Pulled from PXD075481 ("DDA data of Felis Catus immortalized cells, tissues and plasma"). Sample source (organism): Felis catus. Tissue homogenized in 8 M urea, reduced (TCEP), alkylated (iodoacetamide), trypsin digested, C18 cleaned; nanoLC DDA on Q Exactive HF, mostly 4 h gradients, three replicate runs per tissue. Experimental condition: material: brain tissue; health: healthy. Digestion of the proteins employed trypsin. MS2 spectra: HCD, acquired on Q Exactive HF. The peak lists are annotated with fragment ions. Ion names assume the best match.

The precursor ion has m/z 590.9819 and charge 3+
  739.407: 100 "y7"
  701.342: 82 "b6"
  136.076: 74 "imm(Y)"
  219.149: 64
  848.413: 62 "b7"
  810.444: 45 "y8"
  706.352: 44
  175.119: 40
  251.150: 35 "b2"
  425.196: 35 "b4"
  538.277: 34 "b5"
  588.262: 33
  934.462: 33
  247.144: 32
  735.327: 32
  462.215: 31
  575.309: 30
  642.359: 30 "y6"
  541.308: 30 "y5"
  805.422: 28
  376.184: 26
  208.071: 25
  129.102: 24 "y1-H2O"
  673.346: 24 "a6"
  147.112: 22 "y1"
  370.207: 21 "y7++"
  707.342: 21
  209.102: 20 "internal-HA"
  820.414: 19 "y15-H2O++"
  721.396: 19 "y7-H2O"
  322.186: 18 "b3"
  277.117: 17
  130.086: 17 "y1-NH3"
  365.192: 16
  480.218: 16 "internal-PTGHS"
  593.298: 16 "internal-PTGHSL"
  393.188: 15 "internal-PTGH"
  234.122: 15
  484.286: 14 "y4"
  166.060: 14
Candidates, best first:
* IHACLYFIAPTGHSLK - 0.99
Mass error: -2.7 ppm | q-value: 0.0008 | Neutral mass: 1769.924 Da | Stretches of unproven order: I1-H2, H13-L15